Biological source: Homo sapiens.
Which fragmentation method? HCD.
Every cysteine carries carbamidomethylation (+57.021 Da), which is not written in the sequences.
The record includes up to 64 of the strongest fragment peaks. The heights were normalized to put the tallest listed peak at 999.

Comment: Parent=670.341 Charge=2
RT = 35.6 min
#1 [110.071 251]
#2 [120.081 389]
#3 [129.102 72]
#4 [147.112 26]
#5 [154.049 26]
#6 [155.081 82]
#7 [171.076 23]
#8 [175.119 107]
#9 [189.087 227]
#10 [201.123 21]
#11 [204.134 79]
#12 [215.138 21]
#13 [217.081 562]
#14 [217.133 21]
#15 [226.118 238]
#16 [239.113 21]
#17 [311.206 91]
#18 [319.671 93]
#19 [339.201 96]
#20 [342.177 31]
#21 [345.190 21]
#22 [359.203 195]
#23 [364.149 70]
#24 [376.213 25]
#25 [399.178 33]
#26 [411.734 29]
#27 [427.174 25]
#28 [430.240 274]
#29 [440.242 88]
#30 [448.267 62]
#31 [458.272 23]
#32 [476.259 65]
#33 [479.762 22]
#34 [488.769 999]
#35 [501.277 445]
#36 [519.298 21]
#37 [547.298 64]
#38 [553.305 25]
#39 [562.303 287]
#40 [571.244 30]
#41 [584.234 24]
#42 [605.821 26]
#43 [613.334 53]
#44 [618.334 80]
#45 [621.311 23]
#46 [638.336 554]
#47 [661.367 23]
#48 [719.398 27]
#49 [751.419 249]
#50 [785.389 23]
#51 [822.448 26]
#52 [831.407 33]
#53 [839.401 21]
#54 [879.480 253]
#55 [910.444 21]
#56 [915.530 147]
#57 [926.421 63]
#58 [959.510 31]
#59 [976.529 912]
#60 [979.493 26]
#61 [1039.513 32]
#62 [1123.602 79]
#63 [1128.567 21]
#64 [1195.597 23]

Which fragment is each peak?
175.119  y1
359.203  y3
430.240  y4
501.277  y5
638.336  y6
319.671  y6++
751.419  y7
376.213  y7++
822.448  y8
411.734  y8++
879.480  y9
440.242  y9++
976.529  y10
488.769  y10++
1123.602  y11
562.303  y11++
217.081  b2
364.149  b3
839.401  b8
910.444  b9
342.177  y3-NH3
621.311  y6-NH3
959.510  y10-NH3
479.762  y10-H2O++
571.244  b6-H2O
189.087  a2
155.081  internal PG
226.118  internal PGA
339.201  internal PGAL
476.259  internal PGALH
547.298  internal PGALHA
110.071  immonium H
120.081  immonium F

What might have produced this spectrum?
SEFPGALHAAPSR
P(correct): 99%

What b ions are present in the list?
b2, b3, b8 and b9.

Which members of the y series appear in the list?
y1, y3, y4, y5, y6, y7, y8, y9, y10 and y11.

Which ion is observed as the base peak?
Identity of m/z 488.769: y10++ - the last 10 residues (PGALHAAPSR), charge 2+.

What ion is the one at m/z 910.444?
At m/z 910.444 the ion is b9, which denotes the first 9 residues (SEFPGALHA), charge 1+.